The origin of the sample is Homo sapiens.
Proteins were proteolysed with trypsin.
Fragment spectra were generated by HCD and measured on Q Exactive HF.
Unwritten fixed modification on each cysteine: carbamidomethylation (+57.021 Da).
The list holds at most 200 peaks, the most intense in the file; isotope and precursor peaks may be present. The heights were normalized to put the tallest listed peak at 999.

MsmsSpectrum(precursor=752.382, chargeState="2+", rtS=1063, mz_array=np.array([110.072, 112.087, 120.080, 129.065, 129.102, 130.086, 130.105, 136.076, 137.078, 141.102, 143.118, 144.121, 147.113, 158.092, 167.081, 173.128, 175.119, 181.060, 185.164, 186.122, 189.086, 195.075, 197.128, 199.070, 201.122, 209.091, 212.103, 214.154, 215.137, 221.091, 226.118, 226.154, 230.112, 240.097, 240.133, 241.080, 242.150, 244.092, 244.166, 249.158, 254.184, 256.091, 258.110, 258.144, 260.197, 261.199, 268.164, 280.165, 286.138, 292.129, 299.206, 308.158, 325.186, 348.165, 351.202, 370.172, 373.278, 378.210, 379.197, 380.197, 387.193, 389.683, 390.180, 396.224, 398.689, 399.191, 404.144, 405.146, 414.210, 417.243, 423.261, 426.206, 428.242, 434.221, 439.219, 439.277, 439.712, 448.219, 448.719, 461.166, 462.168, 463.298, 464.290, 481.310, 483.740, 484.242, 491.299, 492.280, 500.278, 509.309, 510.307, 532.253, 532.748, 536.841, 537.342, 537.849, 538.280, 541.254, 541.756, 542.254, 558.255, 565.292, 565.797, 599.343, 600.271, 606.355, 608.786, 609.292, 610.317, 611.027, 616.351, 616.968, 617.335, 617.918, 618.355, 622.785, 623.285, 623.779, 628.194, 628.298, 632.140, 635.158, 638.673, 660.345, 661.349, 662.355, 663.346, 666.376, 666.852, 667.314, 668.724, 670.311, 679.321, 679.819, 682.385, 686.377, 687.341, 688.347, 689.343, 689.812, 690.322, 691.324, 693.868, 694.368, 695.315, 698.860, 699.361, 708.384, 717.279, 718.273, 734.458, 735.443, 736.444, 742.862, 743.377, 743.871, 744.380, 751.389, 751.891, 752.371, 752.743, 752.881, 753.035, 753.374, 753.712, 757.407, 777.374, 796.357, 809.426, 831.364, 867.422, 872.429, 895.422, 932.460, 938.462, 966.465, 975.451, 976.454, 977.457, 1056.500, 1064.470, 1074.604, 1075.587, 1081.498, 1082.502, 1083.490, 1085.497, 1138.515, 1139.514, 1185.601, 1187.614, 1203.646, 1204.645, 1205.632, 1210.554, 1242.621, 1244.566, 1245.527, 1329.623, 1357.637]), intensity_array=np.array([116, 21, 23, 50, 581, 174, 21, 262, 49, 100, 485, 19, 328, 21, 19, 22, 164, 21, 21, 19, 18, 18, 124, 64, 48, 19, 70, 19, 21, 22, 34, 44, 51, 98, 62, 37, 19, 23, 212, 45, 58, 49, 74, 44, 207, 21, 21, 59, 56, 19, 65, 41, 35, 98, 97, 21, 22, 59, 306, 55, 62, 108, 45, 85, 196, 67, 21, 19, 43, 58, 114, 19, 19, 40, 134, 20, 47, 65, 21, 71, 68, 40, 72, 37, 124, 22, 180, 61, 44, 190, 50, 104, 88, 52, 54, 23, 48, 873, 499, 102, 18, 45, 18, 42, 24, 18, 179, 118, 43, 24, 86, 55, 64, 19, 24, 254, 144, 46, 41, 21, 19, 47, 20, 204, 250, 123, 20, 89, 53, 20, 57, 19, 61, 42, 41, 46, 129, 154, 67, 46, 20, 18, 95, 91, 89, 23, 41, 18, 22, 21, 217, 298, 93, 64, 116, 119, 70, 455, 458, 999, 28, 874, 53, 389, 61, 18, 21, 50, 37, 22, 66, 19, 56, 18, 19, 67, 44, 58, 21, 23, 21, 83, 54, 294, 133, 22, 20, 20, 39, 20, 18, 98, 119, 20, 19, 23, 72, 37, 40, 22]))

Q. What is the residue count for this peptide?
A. The peptide has 14 residues.

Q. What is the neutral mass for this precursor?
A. That works out to 1502.749 Da: (m/z − 1.00728) × 2.

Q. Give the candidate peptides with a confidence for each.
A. RAGESGHTVADYLK
Reliability: very high

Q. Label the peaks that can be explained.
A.
mz,ion
110.072,Imm-H
112.087,Imm-R-NH3
129.102,y1-H2O
130.086,y1-NH3
130.105,y1-H2O M+1
136.076,Imm-Y
137.078,Imm-Y M+1
147.113,y1
240.097,internal AGE-H2O
258.110,internal AGE
260.197,y2
261.199,y2 M+1
286.138,internal VAD
348.165,b7++
389.683,b8-H2O++
390.180,b8-NH3++
396.224,y7-H2O++
398.689,b8++
399.191,b8++ M+1
414.210,b4
423.261,y3
439.219,b9-H2O++
439.712,b9-NH3++
448.219,b9++
448.719,b9++ M+1
483.740,b10++
484.242,b10++ M+1
532.253,b11-H2O++
532.748,b11-NH3++
538.280,y4
541.254,b11++
541.756,b11++ M+1
542.254,b11++ M+2
558.255,b6
622.785,b12++
623.285,b12++ M+1
670.311,b13-H2O++
679.321,b13++
679.819,b13++ M+1
695.315,b7
708.384,y6
743.377,p-H2O++
743.871,p-NH3++
796.357,b8
809.426,y7
895.422,b9
966.465,b10
1064.470,b11-NH3
1081.498,b11
1082.502,b11 M+1
1244.566,b12
1329.623,y13-H2O
1357.637,b13